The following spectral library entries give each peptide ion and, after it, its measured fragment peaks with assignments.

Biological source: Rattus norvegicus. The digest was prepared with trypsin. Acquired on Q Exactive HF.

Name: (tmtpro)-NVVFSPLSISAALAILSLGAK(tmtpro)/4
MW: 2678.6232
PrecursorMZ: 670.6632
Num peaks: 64
120.0807 39 imm(F)
136.0756 4
173.1284 8 internal LS-CO
183.1491 6 internal PL-CO
185.1284 4 internal AL
201.1234 5 internal LS
211.1441 5 internal PL
230.1702 5
280.1662 16 internal SPL-H2O
296.1971 4
298.1761 10 internal SPL
305.2144 4 whole tag
348.2565 9
367.1978 4
393.2509 4
396.2241 4
412.2189 4
414.2347 8
419.2573 14 b(1)
451.3199 41 y(1)
480.2814 4
490.3310 6 a(2)
509.3079 4
518.3257 55 b(2)
522.3568 31 y(2)
525.3035 4
527.3186 6
578.3761 4
579.3784 100 y(3)
589.3983 3 a(3)
596.3400 8
614.3497 4
617.3942 83 b(3)
636.3678 7
640.3661 5
692.4625 19 y(4)
709.4279 3
736.4703 4 a(4)
753.4494 8
764.4626 51 b(4)
779.4948 31 y(5)
806.4777 5
823.5009 4 a(5)
824.4878 15
833.4839 37 b(5)-H2O
851.4942 77 b(5)
892.5786 15 y(6)
911.5186 4
930.5361 6 b(6)-H2O
937.5703 4
1005.6615 5 y(7)
1061.6320 14 b(7)
1076.7029 4 y(8)
1130.6523 21 b(8)-H2O
1148.6631 10 b(8)
1227.5328 9
1243.7368 16 b(9)-H2O
1330.7686 12 b(10)-H2O
1340.6169 17
1348.7791 6 b(10)
1383.7981 6
1401.8055 12 b(11)-H2O
1472.8448 5 b(12)-H2O
1490.8531 8 b(12)
Match probability: 99%

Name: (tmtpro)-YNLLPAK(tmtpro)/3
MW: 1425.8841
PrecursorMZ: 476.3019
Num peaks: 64
110.0712 9
115.0866 2
120.0807 63
136.0757 9 imm(Y)
141.1022 8 internal PA-CO
169.0970 4 internal PA
175.1188 12
201.1232 2
203.0662 2
219.1491 30
220.6449 3
230.1701 7
231.0612 2
232.1769 2
233.1801 3
244.0928 2
247.1079 2
247.1441 7
305.2143 13 whole tag
323.2249 5
345.1035 2
348.2567 3
362.2375 2
376.2526 3
388.2877 7
390.2445 2
390.3038 2
403.1615 2
418.2987 7
425.2621 2
440.2827 6 a(1)
448.2840 3
450.3170 2
451.3197 48 y(1)
468.2776 19 b(1)
489.3355 10
491.2206 17
508.3419 2
518.1878 3
522.3568 31 y(2)
550.3876 2
554.3307 6 a(2)
564.4042 2
581.3190 3
581.3624 2
582.3205 100 b(2)
606.2475 15
618.4076 3
619.4097 80 y(3)
647.4044 2
657.4258 5
658.4283 8
663.3822 3
667.4111 24 a(3)
694.4025 2
695.4047 60 b(3)
705.3159 38
780.4935 2 a(4)
804.3845 6
808.4896 6 b(4)
1035.6332 6
1122.6659 5
1161.5667 2
1207.7419 2
Match probability: 98%

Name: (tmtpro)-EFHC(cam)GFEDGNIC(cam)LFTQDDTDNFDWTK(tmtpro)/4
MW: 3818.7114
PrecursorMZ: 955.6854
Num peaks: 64
120.0807 16 imm(F)
159.0916 17 imm(W)
230.1134 3 internal TQ
230.1700 5
274.1212 4 internal IC(cam)
305.2142 4 whole tag
434.2568 5 b(1)
451.3197 35 y(1)
508.3413 6
552.3675 49 y(2)
581.3251 5 b(2)
690.3898 4 a(3)
718.3844 13 b(3)
738.4474 29 y(3)
835.4632 3 y(4)-H2O
850.4203 3 a(4)
853.4735 30 y(4)
878.4176 7 b(4)
935.4355 6 b(5)
1000.5426 7 y(5)
1053.5134 5
1054.5092 6 a(6)
1082.5048 10 b(6)
1114.5850 3 y(6)
1211.5459 14 b(7)
1229.6121 3 y(7)
1326.5740 26 b(8)
1383.5956 14 b(9)
1452.6180 6
1469.6438 16 a(10)
1479.6230 10 b(10)-H2O
1497.6375 100 b(10)
1565.7084 4
1582.7274 14 a(11)
1592.7108 6 b(11)-H2O
1610.7220 58 b(11)
1627.7429 3
1662.7209 10
1679.7432 34
1725.7350 5
1742.7565 19 a(12)
1753.7292 6 b(12)-NH3
1770.7517 45 b(12)
1792.8271 12
1812.9647 3
1855.8414 4 a(13)
1866.8168 3 b(13)-NH3
1883.8361 22 b(13)
1902.9001 5
2002.9122 4 a(14)
2015.9918 4
2030.9041 8 b(14)
2113.9424 6 b(15)-H2O
2201.0854 3
2358.1470 5
2414.1938 3
2519.3191 3
2687.3242 3
2692.3381 7
2705.3484 20
2709.3596 24
2847.4504 8
2865.4736 73
2866.2881 5
Match probability: 99%

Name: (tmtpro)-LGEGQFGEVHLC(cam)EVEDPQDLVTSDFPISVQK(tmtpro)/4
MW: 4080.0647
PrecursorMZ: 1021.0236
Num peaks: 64
110.0711 2 imm(H)
115.0865 2
120.0807 5 imm(F)
183.1490 5 internal PI-CO
201.1232 2 internal VT
211.1439 2 internal PI
226.1185 3 internal PQ
280.1654 3 internal PIS-H2O
298.1761 2 internal PIS
304.1139 2 internal TSD
305.2143 2 whole tag
324.1191 2
341.1454 18 internal DPQ
418.2983 3 b(1)
451.3198 11 y(1)
454.2295 2 internal PQDL
456.1724 5 internal DPQD
525.3030 1 internal PISVQ
561.3691 2 y(2)-H2O
579.3784 18 y(2)
604.3627 2 b(3)
678.4473 8 y(3)
765.4789 18 y(4)
789.4422 4 b(5)
856.4051 2
878.5624 4 y(5)
883.3610 2
936.5107 3 b(6)
957.5982 2 y(6)-H2O
975.6156 35 y(6)
1065.5536 1
1122.5754 6 b(8)
1122.6838 4 y(7)
1123.6923 6
1220.6411 4
1237.7123 2 y(8)
1323.5948 2
1324.7452 2 y(9)
1330.7076 1 a(10)
1358.7025 10 b(10)
1425.7949 3 y(10)
1471.7878 6 b(11)
1631.8173 7 b(12)
1732.8654 2 a(13)
1760.8584 17 b(13)
1831.9304 2 a(14)
1859.9271 21 b(14)
1960.9757 1 a(15)
1970.9529 1 b(15)-H2O
1988.9698 31 b(15)
2041.1188 5
2085.9849 8 b(16)-H2O
2103.9966 100 b(16)
2201.0513 3 b(17)
2329.1062 6 b(18)
2426.1184 6 b(19)-H2O
2444.1313 37 b(19)
2529.2236 2 a(20)
2539.2058 2 b(20)-H2O
2557.2209 12 b(20)
2656.2891 6 b(21)
2739.3240 2 b(22)-H2O
2757.3362 3 b(22)
2959.3953 5 b(24)
Match probability: 98%

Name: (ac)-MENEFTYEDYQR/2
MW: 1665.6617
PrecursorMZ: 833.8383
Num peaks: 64
120.0807 14 imm(F)
136.0756 12 imm(Y)
146.0633 25 a(1)
174.0582 30 b(1)
175.1188 27 y(1)
181.0606 5
199.0712 7
209.0555 4
216.0977 11 internal EN-CO
226.0821 41 internal EN-H2O
227.0661 5
237.1232 4 internal TY-CO
244.0926 46 internal EN
249.1232 5 internal FT
265.1182 4 internal TY
286.1508 9 y(2)-NH3
292.1291 4 internal YQ
303.1008 17 b(2)
303.1773 9 y(2)
310.1031 6
327.1282 5
338.0981 16
345.1390 4
355.1245 13 internal ENE-H2O
356.1084 7
372.1219 5
373.1347 15 internal ENE
408.1399 6 internal YED
417.1436 13 b(3)
420.2605 4
439.1611 13
449.2140 5 y(3)-NH3
457.1714 9
466.2405 55 y(3)
475.1819 9
509.1870 3 internal TYED
533.3442 7
546.1862 23 b(4)
564.2410 4 y(4)-NH3
581.2675 33 y(4)
586.2137 4
646.4285 4
647.4310 9
692.2998 6 y(5)-H2O
710.3103 42 y(5)
715.4502 4
716.4529 15
733.4606 7
734.4631 24
805.5365 5
815.5209 9
856.3471 4 y(6)-NH3
873.3730 71 y(6)
930.3946 7
956.4110 6 y(7)-H2O
974.4208 100 y(7)
1103.4792 9 y(8)-H2O
1104.4684 4 y(8)-NH3
1121.4894 85 y(8)
1232.5208 9 y(9)-H2O
1250.5323 18 y(9)
1347.5492 5 y(10)-NH3
1364.5757 11 y(10)
1476.5925 3 y(11)-NH3
Match probability: 99%

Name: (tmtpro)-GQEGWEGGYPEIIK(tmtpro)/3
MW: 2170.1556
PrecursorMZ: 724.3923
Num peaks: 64
110.0713 32
119.0492 4
120.0808 33
136.0758 82 imm(Y)
159.0918 34 imm(W)
169.0609 5
175.1190 11
193.0973 4
199.1078 22 internal PE-CO
199.1806 6
227.1028 58 internal PE
230.1704 16
233.1804 6
244.0930 5 internal EGG
305.2147 20 whole tag
323.2252 24
340.1870 23 internal PEI
362.2363 6 b(1)
388.2883 12
418.2990 11
423.7250 4
440.2832 7
450.3174 5
451.3203 91 y(1)
461.3014 5
484.2627 5
490.2951 15 b(2)
522.3574 4
548.3735 5
563.4018 5
564.4044 77 y(2)
565.3672 9
619.3375 23 b(3)
648.3635 6 a(4)
675.3591 6
676.3594 60 b(4)
677.4889 44 y(3)
712.4373 6
806.5317 18 y(4)
834.4440 25 a(5)
862.4356 45 b(5)
874.4374 4
885.5740 4 y(5)-H2O
902.5818 5
903.5842 100 y(5)
991.4814 30 b(6)
1048.5029 16 b(7)
1063.5675 5
1077.5303 7 a(8)
1087.5123 5 b(8)-H2O
1105.5247 81 b(8)
1163.6393 8
1222.6791 4
1227.6888 11
1240.5931 26 a(9)
1268.5883 30 b(9)
1275.7196 8
1290.6742 7
1290.7842 6
1383.8098 19
1388.8090 4
1472.8438 6
1555.8251 5
1619.8981 6
Match probability: 99%